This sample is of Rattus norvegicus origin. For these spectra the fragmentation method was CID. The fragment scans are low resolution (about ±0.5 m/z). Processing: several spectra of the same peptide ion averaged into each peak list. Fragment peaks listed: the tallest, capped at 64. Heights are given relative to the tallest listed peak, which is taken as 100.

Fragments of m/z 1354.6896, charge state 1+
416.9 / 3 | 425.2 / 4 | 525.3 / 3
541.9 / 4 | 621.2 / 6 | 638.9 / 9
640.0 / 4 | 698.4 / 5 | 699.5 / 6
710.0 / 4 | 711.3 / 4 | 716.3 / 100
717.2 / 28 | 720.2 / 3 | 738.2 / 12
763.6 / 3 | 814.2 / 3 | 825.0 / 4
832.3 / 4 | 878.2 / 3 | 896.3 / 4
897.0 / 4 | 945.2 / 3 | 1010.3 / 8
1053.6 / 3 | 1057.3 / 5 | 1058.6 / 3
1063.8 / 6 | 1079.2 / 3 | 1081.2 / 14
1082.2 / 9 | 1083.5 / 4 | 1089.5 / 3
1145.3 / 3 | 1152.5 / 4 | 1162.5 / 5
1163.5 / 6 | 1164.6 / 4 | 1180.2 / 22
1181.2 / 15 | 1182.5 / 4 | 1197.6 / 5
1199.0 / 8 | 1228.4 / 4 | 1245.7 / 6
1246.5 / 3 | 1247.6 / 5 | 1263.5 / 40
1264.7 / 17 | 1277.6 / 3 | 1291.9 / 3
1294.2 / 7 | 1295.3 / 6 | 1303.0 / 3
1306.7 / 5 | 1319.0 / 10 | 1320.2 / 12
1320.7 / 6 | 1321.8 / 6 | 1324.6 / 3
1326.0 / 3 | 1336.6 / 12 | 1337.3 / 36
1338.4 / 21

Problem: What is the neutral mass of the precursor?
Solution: Applying (m/z − 1.00728) × 1 yields 1353.682 Da.

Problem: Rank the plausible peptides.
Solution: HC(cam)ILDVSANAVR
How sure: 0.99
Lower-ranked matches: none

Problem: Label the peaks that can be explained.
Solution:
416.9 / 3 [?] | 425.2 / 4 [?] | 525.3 / 3 [?]
541.9 / 4 [?] | 621.2 / 6 [?] | 638.9 / 9 [b(5)]
640.0 / 4 [b(5)+i] | 698.4 / 5 [?] | 699.5 / 6 [?]
710.0 / 4 [?] | 711.3 / 4 [?] | 716.3 / 100 [y(7)]
717.2 / 28 [y(7)+i] | 720.2 / 3 [?] | 738.2 / 12 [b(6)]
763.6 / 3 [?] | 814.2 / 3 [?] | 825.0 / 4 [?]
832.3 / 4 [?] | 878.2 / 3 [?] | 896.3 / 4 [?]
897.0 / 4 [?] | 945.2 / 3 [?] | 1010.3 / 8 [?]
1053.6 / 3 [?] | 1057.3 / 5 [?] | 1058.6 / 3 [?]
1063.8 / 6 [?] | 1079.2 / 3 [?] | 1081.2 / 14 [b(10)]
1082.2 / 9 [b(10)+i] | 1083.5 / 4 [?] | 1089.5 / 3 [?]
1145.3 / 3 [?] | 1152.5 / 4 [?] | 1162.5 / 5 [?]
1163.5 / 6 [?] | 1164.6 / 4 [?] | 1180.2 / 22 [b(11)]
1181.2 / 15 [b(11)+i] | 1182.5 / 4 [?] | 1197.6 / 5 [?]
1199.0 / 8 [?] | 1228.4 / 4 [?] | 1245.7 / 6 [?]
1246.5 / 3 [?] | 1247.6 / 5 [?] | 1263.5 / 40 [?]
1264.7 / 17 [?] | 1277.6 / 3 [?] | 1291.9 / 3 [?]
1294.2 / 7 [?] | 1295.3 / 6 [?] | 1303.0 / 3 [?]
1306.7 / 5 [?] | 1319.0 / 10 [?] | 1320.2 / 12 [?]
1320.7 / 6 [?] | 1321.8 / 6 [?] | 1324.6 / 3 [?]
1326.0 / 3 [?] | 1336.6 / 12 [parent-18] | 1337.3 / 36 [parent-17]
1338.4 / 21 [?]

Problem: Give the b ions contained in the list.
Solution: b5, b6, b10 and b11.

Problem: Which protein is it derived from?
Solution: Disks large homolog 4 (Dlg4, P31016), residues 625 to 636.